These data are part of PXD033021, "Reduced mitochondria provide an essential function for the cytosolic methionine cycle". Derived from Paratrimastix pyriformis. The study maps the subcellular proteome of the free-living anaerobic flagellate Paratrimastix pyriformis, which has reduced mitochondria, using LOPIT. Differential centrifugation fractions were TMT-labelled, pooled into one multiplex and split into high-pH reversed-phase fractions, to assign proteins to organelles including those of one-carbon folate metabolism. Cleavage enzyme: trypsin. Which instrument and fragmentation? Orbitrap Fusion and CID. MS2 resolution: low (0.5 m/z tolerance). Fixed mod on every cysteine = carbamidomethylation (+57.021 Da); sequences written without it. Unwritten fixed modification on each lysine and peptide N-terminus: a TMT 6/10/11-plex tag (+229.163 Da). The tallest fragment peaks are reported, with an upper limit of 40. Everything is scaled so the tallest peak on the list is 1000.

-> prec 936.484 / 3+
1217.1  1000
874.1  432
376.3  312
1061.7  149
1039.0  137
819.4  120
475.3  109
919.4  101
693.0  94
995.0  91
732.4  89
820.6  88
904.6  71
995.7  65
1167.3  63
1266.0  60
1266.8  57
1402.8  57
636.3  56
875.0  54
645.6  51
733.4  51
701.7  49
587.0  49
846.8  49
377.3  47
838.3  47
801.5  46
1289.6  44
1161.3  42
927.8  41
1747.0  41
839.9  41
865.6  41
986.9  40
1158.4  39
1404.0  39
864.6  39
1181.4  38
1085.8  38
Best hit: NVLDDSAEDTLMNVELSEQVK, 0.90
Modified residues: only the fixed ones; Elemental formula: C113[13C]8H201N27[15N]2O44S; Explained intensity: 67%; Bond coverage: 7 of 20; Source protein: U4/U6.U5 tri-snRNP-associated protein 1 (PAPYR_5853, A0ABQ8UGU2); Organism: Paratrimastix pyriformis; Precursor neutral mass: 2806.430 Da
Fragment assignments: 376.3 = y1; 475.3 = y2; 732.4 = y4; 819.4 = y5; 1061.7 = y7; 1289.6 = b10; 1402.8 = b11; 701.7 = b11 2+; 1747.0 = b14; 874.1 = b14 2+; 995.0 = b16 2+; 1217.1 = b20 2+; 636.3 = b10-H2O 2+; 693.0 = b11-H2O 2+; 377.3 = y1 13C; 733.4 = y4 13C